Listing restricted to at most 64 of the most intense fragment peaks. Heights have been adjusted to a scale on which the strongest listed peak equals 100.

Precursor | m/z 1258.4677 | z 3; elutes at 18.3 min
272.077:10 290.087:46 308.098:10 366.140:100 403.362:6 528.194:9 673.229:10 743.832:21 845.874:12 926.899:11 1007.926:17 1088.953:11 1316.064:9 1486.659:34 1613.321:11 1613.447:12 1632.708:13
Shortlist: no peptide assigned
Measured neutral mass: 3772.381 Da

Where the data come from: The sample was taken from Homo sapiens. The sample: strain: U2OS; material: cells; genotype: stable HA-RelA expression; treatment: etoposide; dose: 50 µM; time: 30 min; medium: DMEM with 10% FBS; extract: anti-HA RelA immunoprecipitation, TiO2 phosphopeptide enrichment. Enzymatic digestion was performed using trypsin. Precursors were fragmented using HCD; instrument: Q Exactive HF.